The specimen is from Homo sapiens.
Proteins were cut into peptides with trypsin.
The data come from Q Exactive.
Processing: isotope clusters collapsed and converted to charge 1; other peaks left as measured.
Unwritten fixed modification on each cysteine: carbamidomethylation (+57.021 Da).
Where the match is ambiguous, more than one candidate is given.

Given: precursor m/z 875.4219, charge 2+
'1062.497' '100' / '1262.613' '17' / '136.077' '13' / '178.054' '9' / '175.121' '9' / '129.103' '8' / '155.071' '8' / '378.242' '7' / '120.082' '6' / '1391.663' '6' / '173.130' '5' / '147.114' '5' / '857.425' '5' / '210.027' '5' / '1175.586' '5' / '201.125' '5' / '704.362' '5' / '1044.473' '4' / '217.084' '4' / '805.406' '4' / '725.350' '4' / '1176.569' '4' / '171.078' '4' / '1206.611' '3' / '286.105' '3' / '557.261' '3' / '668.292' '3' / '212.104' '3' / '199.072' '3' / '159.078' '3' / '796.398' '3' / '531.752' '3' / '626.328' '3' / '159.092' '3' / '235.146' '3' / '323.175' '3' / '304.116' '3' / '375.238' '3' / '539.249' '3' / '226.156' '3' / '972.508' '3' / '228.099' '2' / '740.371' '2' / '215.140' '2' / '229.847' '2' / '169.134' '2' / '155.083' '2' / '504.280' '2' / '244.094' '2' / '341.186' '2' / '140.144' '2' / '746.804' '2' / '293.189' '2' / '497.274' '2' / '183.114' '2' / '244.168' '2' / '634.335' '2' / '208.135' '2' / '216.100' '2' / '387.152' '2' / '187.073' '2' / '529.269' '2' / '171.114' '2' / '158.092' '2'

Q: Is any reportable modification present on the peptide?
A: None to report.

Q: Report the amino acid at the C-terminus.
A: Arginine (R).

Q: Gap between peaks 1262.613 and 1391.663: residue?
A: The observed gap, 129.050, agrees with the residue mass of glutamate (E), 129.043.

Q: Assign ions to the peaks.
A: [(175.12, "y1"), (375.24, "y3"), (504.28, "y4"), (704.36, "y6"), (805.41, "y7"), (1062.50, "y9"), (531.75, "y9^2+"), (1175.59, "y10"), (1262.61, "y11"), (1391.66, "y12"), (171.11, "b2"), (158.09, "y1-NH3"), (341.19, "b4-H2O"), (557.26, "b6-H2O"), (244.17, "a3"), (159.08, "GT internal"), (173.13, "SL-CO internal"), (183.11, "SL-H2O internal"), (199.07, "SE-H2O internal"), (201.13, "SL internal"), (217.08, "SE internal"), (286.11, "SES-H2O internal"), (304.12, "SES internal")]

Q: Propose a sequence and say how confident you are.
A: LGTSESLPCTAEELSR
Certainty: firm

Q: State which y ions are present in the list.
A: y1, y3, y4, y6, y7, y9, y10, y11 and y12.

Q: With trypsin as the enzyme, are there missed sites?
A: None were missed.

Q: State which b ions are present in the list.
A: b2.

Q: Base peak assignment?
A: At m/z 1062.497: y9, corresponding to the last 9 residues (PCTAEELSR), charge 1+.